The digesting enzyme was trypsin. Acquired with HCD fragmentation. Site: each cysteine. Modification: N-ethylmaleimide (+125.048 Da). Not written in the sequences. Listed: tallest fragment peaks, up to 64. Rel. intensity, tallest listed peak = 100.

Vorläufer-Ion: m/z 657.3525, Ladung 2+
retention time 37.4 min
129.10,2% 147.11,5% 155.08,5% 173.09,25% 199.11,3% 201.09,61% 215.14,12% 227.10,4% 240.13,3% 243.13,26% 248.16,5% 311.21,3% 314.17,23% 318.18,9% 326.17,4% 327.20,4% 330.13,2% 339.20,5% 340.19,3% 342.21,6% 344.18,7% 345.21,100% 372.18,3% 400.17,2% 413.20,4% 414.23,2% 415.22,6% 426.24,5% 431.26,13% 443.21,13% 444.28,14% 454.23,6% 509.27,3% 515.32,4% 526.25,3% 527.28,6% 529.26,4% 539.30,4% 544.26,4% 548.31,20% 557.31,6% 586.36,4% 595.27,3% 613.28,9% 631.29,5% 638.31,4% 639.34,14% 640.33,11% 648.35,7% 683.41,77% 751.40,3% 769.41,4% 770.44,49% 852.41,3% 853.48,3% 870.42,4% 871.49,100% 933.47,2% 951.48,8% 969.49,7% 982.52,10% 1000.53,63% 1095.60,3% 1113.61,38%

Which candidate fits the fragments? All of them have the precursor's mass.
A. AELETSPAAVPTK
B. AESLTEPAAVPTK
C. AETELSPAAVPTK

AELETSPAAVPTK, option A. A count of matched b and y ions gives 20 for A, 14 for B and 16 for C.

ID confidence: 0.99
Peak labels:
y1: 147.11
y2: 248.16
y3: 345.21
y4: 444.28
y5: 515.32
y6: 586.36
y7: 683.41
y7++: 342.21
y8: 770.44
y9: 871.49
y10: 1000.53
y11: 1113.61
y11++: 557.31
b2: 201.09
b3: 314.17
b4: 443.21
b5: 544.26
b6: 631.29
b9: 870.42
b10: 969.49
y1-H2O: 129.10
y3-H2O: 327.20
y9-H2O: 853.48
y10-H2O: 982.52
y11-H2O: 1095.60
y11-H2O++: 548.31
b5-H2O: 526.25
b6-H2O: 613.28
b9-H2O: 852.41
b10-H2O: 951.48
a2: 173.09
a4: 415.22
precursor-H2O++: 648.35
int PT: 199.11
int EL-CO: 215.14
int PAA: 240.13
int EL: 243.13
int LET-H2O: 326.17
int PAAV: 339.20
int LET: 344.18
int ELE: 372.18